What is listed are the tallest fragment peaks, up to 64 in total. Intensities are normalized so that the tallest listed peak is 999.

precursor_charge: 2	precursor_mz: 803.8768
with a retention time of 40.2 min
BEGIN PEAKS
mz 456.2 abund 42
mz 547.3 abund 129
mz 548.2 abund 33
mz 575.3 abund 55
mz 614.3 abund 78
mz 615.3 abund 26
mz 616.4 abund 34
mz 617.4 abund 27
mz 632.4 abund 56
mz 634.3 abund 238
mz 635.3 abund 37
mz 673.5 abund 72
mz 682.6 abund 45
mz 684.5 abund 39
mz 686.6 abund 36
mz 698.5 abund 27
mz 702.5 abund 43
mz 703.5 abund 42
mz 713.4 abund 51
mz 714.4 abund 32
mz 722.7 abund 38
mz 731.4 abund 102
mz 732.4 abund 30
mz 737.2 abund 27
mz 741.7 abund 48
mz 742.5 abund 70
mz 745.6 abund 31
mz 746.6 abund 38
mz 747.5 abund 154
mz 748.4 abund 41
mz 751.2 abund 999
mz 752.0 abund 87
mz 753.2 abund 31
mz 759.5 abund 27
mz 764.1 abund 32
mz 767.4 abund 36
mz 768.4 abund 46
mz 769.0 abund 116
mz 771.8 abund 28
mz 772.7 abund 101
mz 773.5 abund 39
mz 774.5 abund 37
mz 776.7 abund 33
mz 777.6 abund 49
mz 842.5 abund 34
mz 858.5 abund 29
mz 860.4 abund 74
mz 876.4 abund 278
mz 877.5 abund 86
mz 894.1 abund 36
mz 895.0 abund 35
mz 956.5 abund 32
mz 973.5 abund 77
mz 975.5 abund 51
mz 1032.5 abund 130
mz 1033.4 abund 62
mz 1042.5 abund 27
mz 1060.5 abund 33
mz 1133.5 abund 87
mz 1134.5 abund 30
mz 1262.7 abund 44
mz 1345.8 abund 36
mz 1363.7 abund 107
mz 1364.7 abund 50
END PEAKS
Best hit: (+57.02)-SVTETGVELSNEER [unlikely, 35%]; something unlisted [likely, 65%]
Precursor neutral mass: 1605.739 Da
Peak identities: b_4-H2O+ at 456.2; y_4+ at 547.3; y_4+ M+1 at 548.2; b_5+ at 575.3; b_6-H2O+ at 614.3; b_6+ at 632.4; y_5+ at 634.3; y_5+ M+1 at 635.3; b_7-H2O+ at 713.4; b_7+ at 731.4; b_7+ M+1 at 732.4; y_6+ at 747.5; y_6+ M+1 at 748.4; b_8-H2O+ at 842.5; y_7-H2O+ at 858.5; b_8+ at 860.4; y_7+ at 876.4; y_7+ M+1 at 877.5; b_9+ at 973.5; y_8+ at 975.5; y_9+ at 1032.5; y_9+ M+1 at 1033.4; b_10-H2O+ at 1042.5; b_10+ at 1060.5; y_10+ at 1133.5; y_10+ M+1 at 1134.5; y_11+ at 1262.7; y_12+ at 1363.7; y_12+ M+1 at 1364.7

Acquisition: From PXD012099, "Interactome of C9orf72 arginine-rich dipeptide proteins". Source species: Drosophila melanogaster. The study identifies in vivo interaction partners of the toxic C9orf72 arginine-rich dipeptide repeat proteins (polyGR, polyPR) in adult Drosophila neurons. Tagged dipeptide proteins were expressed in adult neurons and purified by tandem affinity purification for LC-MS/MS, with polyGA as negative control and three independent replicates. The sample: material: brain (adult neurons); genotype: elavGS-driven polyPR (90-100 repeats) with GSTAP tag; treatment: bait: polyPR; extract: tandem affinity purification (GSTAP). Enzyme used for proteolysis: trypsin. Spectra were recorded on LTQ Orbitrap Velos using CID fragmentation. Fragment masses are of low resolution, good to about 0.5 m/z.